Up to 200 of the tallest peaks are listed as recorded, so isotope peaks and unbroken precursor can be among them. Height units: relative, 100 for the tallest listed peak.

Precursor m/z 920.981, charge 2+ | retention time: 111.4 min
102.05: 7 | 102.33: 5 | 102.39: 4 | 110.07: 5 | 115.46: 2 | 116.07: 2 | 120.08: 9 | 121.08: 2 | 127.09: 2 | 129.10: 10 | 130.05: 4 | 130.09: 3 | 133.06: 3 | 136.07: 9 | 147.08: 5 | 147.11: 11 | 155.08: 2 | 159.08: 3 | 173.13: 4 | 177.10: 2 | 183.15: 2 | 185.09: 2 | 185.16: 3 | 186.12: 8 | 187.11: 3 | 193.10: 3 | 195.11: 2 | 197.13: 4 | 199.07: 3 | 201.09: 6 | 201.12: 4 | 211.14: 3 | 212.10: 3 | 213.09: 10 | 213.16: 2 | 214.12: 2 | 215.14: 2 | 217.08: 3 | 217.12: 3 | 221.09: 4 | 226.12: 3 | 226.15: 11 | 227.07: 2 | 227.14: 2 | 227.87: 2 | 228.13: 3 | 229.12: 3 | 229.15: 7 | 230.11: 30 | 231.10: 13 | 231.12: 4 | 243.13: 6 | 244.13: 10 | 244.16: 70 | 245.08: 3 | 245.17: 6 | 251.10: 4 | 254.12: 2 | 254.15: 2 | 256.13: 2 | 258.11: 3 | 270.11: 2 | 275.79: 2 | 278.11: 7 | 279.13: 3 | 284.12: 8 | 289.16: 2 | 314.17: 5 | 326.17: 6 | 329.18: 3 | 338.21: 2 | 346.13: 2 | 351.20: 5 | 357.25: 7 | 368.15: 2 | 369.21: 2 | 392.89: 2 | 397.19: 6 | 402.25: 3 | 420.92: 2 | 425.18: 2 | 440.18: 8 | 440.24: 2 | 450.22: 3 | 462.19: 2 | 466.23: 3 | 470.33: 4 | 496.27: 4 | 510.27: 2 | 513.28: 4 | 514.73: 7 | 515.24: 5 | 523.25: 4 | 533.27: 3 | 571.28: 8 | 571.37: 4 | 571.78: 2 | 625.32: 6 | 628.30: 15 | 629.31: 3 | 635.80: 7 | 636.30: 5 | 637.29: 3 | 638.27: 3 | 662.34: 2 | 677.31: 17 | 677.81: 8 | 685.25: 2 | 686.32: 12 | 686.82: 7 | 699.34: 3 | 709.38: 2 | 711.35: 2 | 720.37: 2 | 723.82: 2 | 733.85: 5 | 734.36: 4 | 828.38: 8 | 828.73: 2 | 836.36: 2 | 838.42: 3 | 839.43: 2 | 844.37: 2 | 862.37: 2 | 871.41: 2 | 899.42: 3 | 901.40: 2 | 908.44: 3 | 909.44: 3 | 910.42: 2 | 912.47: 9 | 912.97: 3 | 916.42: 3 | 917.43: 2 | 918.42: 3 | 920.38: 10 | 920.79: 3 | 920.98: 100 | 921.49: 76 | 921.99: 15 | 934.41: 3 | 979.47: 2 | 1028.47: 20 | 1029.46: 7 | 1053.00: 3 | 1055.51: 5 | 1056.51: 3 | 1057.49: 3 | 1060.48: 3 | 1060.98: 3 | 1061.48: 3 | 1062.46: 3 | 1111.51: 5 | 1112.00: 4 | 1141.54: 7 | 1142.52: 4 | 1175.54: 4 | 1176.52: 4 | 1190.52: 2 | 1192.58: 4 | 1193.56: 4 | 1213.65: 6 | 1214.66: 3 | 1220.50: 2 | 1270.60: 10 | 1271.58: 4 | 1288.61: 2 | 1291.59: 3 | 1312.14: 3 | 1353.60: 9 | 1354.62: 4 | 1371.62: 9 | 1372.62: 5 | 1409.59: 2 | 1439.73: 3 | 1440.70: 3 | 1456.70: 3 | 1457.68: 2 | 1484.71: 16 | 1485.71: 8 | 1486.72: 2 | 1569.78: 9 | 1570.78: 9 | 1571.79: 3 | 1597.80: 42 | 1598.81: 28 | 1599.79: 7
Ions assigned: 147.11 y1 +K | 244.16 y2 +P | 357.25 y3 +L | 470.33 y4 +L | 571.37 y5 +T | 1213.65 y11 | 513.28 b4 | 628.30 b5 +D | 699.34 b6 +A | 828.38 b7 +E | 899.42 b8 +A | 450.22 b8^2+ | 1028.47 b9 +E | 514.73 b9^2+ | 1141.54 b10 +L | 571.28 b10^2+ | 1270.60 b11 +E | 635.80 b11^2+ | 1371.62 b12 +T | 686.32 b12^2+ | 1484.71 b13 +L | 1597.80 b14 +L | 129.10 y1-H2O | 130.09 y1-NH3 | 226.15 y2-H2O | 227.14 y2-NH3 | 1439.73 y13-H2O | 1440.70 y13-NH3 | 720.37 y13-H2O^2+ | 254.12 b2-NH3 | 1353.60 b12-H2O | 677.31 b12-H2O^2+ | 733.85 b13-H2O^2+ | 912.47 parent-NH3^2+ | 920.98 parent^2+ | 183.15 int LP-CO | 197.13 int TL-H2O | 201.09 int AE | 211.14 int LP | 213.09 int ET-H2O | 215.14 int TL | 217.08 int ED-CO | 227.07 int ED-H2O | 231.10 int ET | 243.13 int LE | 245.08 int ED | 314.17 int AEL | 102.05 immonium E | 245.17 y2 13C | 515.24 b9^2+ 13C | 571.78 b10^2+ 13C | 629.31 b5 13C | 636.30 b11^2+ 13C | 677.81 b12-H2O^2+ 13C | 686.82 b12^2+ 13C | 734.36 b13-H2O^2+ 13C | 912.97 parent-NH3^2+ 13C | 921.49 parent^2+ 13C | 921.99 parent^2+ 13C2 | 1029.46 b9 13C | 1214.66 y11 13C | 1354.62 b12-H2O 13C | 1372.62 b12 13C | 1485.71 b13 13C | 1486.72 b13 13C2 | 1598.81 b14 13C
Call: NRLEDAEAELETLLPK
Confidence: 0.85
PTMs: none; Elemental formula: C79H133N21O29; Matched intensity: 61%; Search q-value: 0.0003; Protein match: Uncharacterized protein (GXM18_17650, A0ABX6JER7); Protein positions: 74-89; Species: Blautia producta; Residues the ladder does not order: N1-E4

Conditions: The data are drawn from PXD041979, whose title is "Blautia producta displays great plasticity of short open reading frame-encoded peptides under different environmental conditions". Organism of origin: Blautia producta ATCC 27340 = DSM 2950. Sample details: strain: DSM 2950; genome: CP039126; material: cells; time: exponential phase; medium: YCFA; extract: low-molecular-weight fraction, basic depletion (ACN/TEAB). The proteins were cleaved with trypsin. MS2 fragmentation method: HCD.